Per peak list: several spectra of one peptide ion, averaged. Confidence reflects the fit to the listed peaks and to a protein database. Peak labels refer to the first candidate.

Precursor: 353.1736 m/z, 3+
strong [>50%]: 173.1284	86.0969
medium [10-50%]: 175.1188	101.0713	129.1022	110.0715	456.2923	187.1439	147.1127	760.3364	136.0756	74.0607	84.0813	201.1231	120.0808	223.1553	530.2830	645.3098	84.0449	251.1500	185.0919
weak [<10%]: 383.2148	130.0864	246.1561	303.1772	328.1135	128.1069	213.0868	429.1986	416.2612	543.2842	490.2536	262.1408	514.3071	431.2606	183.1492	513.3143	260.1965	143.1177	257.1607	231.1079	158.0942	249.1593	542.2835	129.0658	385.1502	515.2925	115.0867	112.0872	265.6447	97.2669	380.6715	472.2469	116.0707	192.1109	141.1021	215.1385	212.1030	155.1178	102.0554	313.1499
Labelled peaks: 175.1188 -> y1 +R, 246.1561 -> y2 +A, 383.2148 -> y3 +H, 192.1109 -> y3^2, 530.2830 -> y4 +F, 265.6447 -> y4^2, 645.3098 -> y5 +D, 760.3364 -> y6 +D, 380.6715 -> y6^2, 429.1986 -> y7^2 +P, 201.1231 -> b2 +TV, 158.0942 -> y1-NH3, 74.0607 -> a1, 173.1284 -> a2, 185.0919 -> int PD-CO, 213.0868 -> int PD, 328.1135 -> int PDD, 110.0715 -> H immonium, 112.0872 -> R-NH3 immonium, 120.0808 -> F immonium
Match: TVPDDFHAR (high, 99%)
Modified residues: none
Calculated mass: 1056.4989 Da
Bond coverage: 7 of 8
Protein: tRNA pseudouridine synthase A (truA, P07649)
Position in protein: 102-110
Species: Escherichia coli

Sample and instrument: Organism(s): Escherichia coli. The fragmentation method was HCD.